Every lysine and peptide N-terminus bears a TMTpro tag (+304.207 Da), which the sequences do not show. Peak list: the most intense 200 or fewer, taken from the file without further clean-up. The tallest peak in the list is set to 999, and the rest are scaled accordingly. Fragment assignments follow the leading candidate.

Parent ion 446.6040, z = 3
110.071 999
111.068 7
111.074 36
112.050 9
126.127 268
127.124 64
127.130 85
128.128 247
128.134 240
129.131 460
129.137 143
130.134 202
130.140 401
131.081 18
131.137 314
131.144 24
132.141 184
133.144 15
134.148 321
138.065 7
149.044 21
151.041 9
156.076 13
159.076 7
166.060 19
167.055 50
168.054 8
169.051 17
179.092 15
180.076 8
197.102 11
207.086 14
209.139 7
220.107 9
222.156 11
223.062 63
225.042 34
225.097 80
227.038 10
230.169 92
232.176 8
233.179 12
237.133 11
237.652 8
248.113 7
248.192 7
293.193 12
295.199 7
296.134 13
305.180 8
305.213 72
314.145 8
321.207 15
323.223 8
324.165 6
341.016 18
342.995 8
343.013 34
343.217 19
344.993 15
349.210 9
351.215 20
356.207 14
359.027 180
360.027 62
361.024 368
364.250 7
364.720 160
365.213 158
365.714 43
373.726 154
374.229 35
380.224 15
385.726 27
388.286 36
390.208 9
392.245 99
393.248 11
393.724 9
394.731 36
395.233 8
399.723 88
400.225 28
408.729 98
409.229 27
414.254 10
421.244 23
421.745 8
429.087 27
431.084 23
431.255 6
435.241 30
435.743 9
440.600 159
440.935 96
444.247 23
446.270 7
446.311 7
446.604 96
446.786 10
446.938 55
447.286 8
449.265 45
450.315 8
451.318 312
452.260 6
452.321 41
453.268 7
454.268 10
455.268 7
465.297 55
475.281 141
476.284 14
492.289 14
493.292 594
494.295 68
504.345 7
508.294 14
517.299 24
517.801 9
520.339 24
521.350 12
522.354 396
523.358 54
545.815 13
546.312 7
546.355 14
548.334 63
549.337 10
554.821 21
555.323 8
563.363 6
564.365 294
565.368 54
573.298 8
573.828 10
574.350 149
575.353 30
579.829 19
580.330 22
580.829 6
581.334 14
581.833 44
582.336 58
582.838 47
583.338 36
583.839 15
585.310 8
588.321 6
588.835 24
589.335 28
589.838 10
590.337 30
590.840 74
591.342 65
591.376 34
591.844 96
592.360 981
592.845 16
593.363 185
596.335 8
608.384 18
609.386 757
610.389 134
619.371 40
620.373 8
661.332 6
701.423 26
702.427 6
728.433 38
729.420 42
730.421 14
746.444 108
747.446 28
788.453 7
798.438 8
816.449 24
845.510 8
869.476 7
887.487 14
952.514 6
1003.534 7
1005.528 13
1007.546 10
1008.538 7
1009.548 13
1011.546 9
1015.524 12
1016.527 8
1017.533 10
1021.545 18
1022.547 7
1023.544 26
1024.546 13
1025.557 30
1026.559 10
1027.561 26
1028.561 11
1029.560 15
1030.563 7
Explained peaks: 451.318 (y1 +K), 522.354 (y2 +A), 609.386 (y3 +S), 746.444 (y4 +H), 373.726 (y4^2), 845.510 (y5 +V), 392.245 (b1 +S), 493.292 (b2 +T), 592.360 (b3 +V), 729.420 (b4 +H), 365.213 (b4^2), 816.449 (b5 +S), 408.729 (b5^2), 887.487 (b6 +A), 444.247 (b6^2), 504.345 (y2-H2O), 591.376 (y3-H2O), 728.433 (y4-H2O), 364.720 (y4-H2O^2), 414.254 (y5-H2O^2), 475.281 (b2-H2O), 574.350 (b3-H2O), 356.207 (b4-H2O^2), 798.438 (b5-H2O), 399.723 (b5-H2O^2), 869.476 (b6-H2O), 435.241 (b6-H2O^2), 364.250 (a1), 465.297 (a2), 564.365 (a3), 701.423 (a4), 788.453 (a5), 440.600 (precursor-H2O^3), 446.604 (precursor^3), 131.081 (internal-SA-CO), 159.076 (internal-SA), 197.102 (internal-HS-CO), 207.086 (internal-HS-H2O), 209.139 (internal-VH-CO), 225.097 (internal-HS), 237.133 (internal-VH), 296.134 (internal-HSA), 324.165 (internal-VHS), 110.071 (immonium H), 305.213 (tag ion), 126.127 (reporter), 127.124 (reporter), 127.130 (reporter), 128.128 (reporter), 128.134 (reporter), 129.131 (reporter), 129.137 (reporter), 130.134 (reporter), 130.140 (reporter), 131.137 (reporter), 131.144 (reporter), 132.141 (reporter), 133.144 (reporter), 134.148 (reporter), 111.074 (immonium H isotope), 365.714 (b4^2 isotope), 374.229 (y4^2 isotope), 393.248 (b1 isotope), 400.225 (b5-H2O^2 isotope), 409.229 (b5^2 isotope), 435.743 (b6-H2O^2 isotope), 440.935 (precursor-H2O^3 isotope), 446.938 (precursor^3 isotope), 452.321 (y1 isotope), 476.284 (b2-H2O isotope), 494.295 (b2 isotope), 523.358 (y2 isotope), 565.368 (a3 isotope), 575.353 (b3-H2O isotope), 593.363 (b3 isotope), 610.389 (y3 isotope), 702.427 (a4 isotope), 730.421 (b4 isotope), 747.446 (y4 isotope)
Top candidate: STVHSAK - 99%
PTMs: only the fixed ones | Precursor mass error: -4.3 ppm | Backbone bonds with an ion: 6 of 6 | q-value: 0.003 | Measured neutral mass: 1336.790 Da

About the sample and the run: Recorded for this sample: fraction: 7. Proteins were cut into peptides with trypsin. The spectra were recorded with HCD fragmentation.